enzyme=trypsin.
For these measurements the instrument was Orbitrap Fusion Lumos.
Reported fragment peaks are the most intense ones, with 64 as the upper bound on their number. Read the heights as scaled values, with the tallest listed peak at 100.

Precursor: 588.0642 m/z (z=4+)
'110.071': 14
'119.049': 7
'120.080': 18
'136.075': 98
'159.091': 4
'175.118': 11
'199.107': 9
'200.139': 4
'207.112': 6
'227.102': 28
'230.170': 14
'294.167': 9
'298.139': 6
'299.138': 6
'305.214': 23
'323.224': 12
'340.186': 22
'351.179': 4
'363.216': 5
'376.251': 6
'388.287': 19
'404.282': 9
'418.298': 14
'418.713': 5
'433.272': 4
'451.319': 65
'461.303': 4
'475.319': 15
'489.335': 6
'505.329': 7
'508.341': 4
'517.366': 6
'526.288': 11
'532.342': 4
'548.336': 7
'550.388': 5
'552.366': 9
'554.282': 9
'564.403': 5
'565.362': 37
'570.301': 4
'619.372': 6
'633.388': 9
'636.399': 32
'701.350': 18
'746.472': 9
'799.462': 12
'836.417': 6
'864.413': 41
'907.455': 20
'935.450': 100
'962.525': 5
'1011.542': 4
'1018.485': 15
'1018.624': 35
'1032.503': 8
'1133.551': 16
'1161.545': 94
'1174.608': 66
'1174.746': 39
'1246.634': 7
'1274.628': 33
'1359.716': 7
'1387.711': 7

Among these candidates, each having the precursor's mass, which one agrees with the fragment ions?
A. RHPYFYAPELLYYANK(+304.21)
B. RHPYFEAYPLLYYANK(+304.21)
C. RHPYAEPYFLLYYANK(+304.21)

A, namely RHPYFYAPELLYYANK(+304.21). Compare the matched b and y ions: 15 for A, 12 for B and 10 for C.

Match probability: 99%
Matched peaks: y1 +K(+304.21) 451.319; y2 +N 565.362; y3 +A 636.399; y4 +Y 799.462; y5 +Y 962.525; b2 +RH 294.167; b4 +PY 554.282; b5 +F 701.350; b5++ 351.179; b6 +Y 864.413; b7 +A 935.450; b8 +P 1032.503; b9 +E 1161.545; b10 +L 1274.628; b11 +L 1387.711; y2-NH3 548.336; y3-NH3 619.372; a4 526.288; a6 836.417; a7 907.455; a9 1133.551; a10 1246.634; a11 1359.716; int. PE-CO 199.107; int. PE 227.102; int. APE 298.139; int. PEL 340.186; immonium H 110.071; immonium F 120.080; immonium Y 136.075; intact tag 305.214